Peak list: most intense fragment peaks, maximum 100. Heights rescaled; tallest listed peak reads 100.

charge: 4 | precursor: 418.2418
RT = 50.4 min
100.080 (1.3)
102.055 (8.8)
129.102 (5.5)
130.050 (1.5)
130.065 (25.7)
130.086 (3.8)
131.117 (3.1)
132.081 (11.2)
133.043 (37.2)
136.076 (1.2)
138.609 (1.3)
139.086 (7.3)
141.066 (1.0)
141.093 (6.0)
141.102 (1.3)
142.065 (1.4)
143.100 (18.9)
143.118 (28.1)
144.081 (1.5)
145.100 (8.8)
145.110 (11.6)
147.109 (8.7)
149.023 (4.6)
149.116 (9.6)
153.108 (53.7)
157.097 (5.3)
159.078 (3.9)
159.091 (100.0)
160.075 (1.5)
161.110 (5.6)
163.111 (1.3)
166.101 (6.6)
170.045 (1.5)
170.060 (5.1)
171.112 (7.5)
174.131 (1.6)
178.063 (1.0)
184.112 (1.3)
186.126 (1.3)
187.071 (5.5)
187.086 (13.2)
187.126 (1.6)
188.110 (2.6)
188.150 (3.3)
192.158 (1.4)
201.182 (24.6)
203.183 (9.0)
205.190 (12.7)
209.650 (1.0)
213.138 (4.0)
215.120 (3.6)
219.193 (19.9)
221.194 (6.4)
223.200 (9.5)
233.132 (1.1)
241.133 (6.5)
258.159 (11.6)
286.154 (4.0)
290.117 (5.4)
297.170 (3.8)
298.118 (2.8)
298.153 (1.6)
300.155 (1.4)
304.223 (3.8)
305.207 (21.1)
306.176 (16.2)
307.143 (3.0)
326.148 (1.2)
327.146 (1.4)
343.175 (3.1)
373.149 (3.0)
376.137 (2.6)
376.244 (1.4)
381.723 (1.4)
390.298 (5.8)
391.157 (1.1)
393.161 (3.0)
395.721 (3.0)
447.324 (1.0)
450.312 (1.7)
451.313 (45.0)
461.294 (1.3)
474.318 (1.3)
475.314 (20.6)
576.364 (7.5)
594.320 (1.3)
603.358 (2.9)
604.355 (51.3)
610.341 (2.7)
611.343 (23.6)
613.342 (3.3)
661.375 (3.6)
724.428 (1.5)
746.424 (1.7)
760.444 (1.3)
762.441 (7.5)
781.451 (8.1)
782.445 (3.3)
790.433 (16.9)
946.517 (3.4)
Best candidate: (+304.21)-LGEWVGLC(+57.02)K(+304.21)
Confidence: firm, 99%
Modified residues: an iTRAQ 8-plex tag on the N-terminus, carbamidomethylation on C8 and an iTRAQ 8-plex tag on K9; Formula: C62[13C]14H124N18[15N]2O19S; Matched intensity: 45%; Cleavages seen: 7 of 8; Measured neutral mass: 1668.938 Da; Order not fixed by the main ion series: L1-G2
Fragment matches: 102.055: Imm-E, 133.043: Imm-C(cam), 159.091: Imm-W, 305.207: intact tag, 306.176: y2^2, 343.175: internal-WVG, 373.149: internal-GEW, 390.298: a1, 447.324: a2, 451.313: y1, 475.314: b2, 576.364: a3, 594.320: y2-NH3, 604.355: b3, 611.343: y2, 724.428: y3, 762.441: a4, 781.451: y4, 790.433: b4, 946.517: b6

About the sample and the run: Peptides were produced with trypsin as the protease. Instrument = Q Exactive.